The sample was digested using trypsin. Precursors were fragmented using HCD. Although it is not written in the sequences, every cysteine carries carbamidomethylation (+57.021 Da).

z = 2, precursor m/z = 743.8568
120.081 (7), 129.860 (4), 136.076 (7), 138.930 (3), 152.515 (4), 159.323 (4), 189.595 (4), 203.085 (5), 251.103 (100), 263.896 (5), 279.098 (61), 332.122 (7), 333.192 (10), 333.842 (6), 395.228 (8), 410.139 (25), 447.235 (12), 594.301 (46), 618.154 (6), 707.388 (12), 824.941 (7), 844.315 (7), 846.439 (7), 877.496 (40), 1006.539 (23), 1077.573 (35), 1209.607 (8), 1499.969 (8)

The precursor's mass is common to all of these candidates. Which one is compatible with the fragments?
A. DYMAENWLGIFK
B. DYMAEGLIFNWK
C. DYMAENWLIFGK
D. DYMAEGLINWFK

Final answer: B, DYMAEGLIFNWK. Count of matched b and y ions: 5 for A, 9 for B, 5 for C and 7 for D.

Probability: 0.99
Interpreted peaks: y2 at 333.192, y3 at 447.235, y4 at 594.301, y5 at 707.388, y7 at 877.496, y8 at 1006.539, y9 at 1077.573, b2 at 279.098, b3 at 410.139, a2 at 251.103, int MA at 203.085, immonium F at 120.081, immonium Y at 136.076